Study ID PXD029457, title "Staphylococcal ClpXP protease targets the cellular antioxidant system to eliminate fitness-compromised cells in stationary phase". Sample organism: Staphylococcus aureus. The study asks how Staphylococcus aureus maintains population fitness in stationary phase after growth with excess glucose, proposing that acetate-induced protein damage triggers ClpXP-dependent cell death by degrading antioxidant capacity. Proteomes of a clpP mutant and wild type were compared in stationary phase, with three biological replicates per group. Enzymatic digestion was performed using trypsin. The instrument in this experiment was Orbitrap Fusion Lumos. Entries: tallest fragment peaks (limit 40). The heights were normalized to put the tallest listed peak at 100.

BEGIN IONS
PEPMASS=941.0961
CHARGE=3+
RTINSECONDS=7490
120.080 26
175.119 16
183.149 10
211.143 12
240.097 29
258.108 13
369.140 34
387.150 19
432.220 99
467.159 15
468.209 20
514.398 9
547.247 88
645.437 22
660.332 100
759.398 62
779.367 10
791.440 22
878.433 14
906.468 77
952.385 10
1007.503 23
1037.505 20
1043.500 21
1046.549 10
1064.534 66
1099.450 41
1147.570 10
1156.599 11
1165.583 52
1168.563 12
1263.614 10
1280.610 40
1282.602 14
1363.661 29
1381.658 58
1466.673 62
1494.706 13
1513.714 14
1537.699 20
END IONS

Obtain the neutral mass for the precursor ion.
2820.266 Da, the result of (m/z minus 1.00728) times 3.

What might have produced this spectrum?
* EQEVFM[+15.9949]GDFPLMTDTGTFVIN[+0.9840]GAER	0.95

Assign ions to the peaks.
m/z 120.080: immonium F
m/z 175.119: y1
m/z 183.149: internal-PL-CO
m/z 211.143: internal-PL
m/z 240.097: b2-H2O
m/z 258.108: b2
m/z 369.140: b3-H2O
m/z 387.150: b3
m/z 432.220: y4
m/z 467.159: internal-FM[+15.9949]GD
m/z 468.209: b4-H2O
m/z 547.247: y5
m/z 660.332: y6
m/z 759.398: y7
m/z 906.468: y8
m/z 1064.534: y10
m/z 1147.570: y11-H2O
m/z 1165.583: y11
m/z 1280.610: y12
m/z 1381.658: y13

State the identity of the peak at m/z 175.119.
The identity of the m/z 175.119 peak is y1: the last residue (R), charge 1+.

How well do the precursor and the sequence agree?
Compared with the calculated m/z (941.0947), the error amounts to +1.5 ppm.

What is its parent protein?
DNA-directed RNA polymerase subunit beta (rpoB, Q932F8), residues 108 to 132.

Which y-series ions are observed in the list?
y1, y4, y5, y6, y7, y8, y10, y11, y12 and y13.